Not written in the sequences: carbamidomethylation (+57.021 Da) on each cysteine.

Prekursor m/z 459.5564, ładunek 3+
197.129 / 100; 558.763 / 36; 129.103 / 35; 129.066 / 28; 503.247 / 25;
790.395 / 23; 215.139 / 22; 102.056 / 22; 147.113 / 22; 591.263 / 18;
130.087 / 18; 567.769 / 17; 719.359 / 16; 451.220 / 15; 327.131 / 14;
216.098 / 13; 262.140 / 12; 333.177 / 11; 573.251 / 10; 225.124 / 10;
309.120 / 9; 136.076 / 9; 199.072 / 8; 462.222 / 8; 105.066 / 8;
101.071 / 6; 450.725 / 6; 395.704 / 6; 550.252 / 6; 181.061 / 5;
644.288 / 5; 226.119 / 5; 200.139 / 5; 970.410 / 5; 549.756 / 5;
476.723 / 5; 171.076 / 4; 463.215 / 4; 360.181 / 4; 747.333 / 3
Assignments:
m/z 147.113: y1 +K
m/z 262.140: y2 +D
m/z 333.177: y3 +A
m/z 462.222: y4 +E
m/z 591.263: y5 +E
m/z 719.359: y6 +K
m/z 360.181: y6++
m/z 790.395: y7 +A
m/z 395.704: y7++
m/z 503.247: y9++ +SQ
m/z 567.769: y10++ +E
m/z 129.103: y1-H2O
m/z 130.087: y1-NH3
m/z 573.251: y5-H2O
m/z 450.725: y8-H2O++
m/z 451.220: y8-NH3++
m/z 558.763: y10-H2O++
m/z 225.124: b2-H2O
m/z 549.756: b10-NH3++
m/z 102.056: a1
m/z 215.139: a2
m/z 200.139: internal AK
m/z 216.098: internal SQ
m/z 101.071: Q immonium
Rank 1: EIESQAKEEADK
Posterior probability: 99%
Chemical formula: C56H93N15O25
Precursor error: +0.5 ppm
Bond coverage: 9 of 11
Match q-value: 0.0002
Species: Clostridioides difficile
Observed mass: 1375.647 Da

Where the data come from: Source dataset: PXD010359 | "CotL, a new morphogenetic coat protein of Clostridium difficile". The biological material was derived from Clostridioides difficile 630. Sample details: strain: 630; material: spores; extract: total spore proteins, urea 8 M. Enzyme: trypsin. The instrument in this experiment was Q Exactive HF; ions were fragmented by HCD.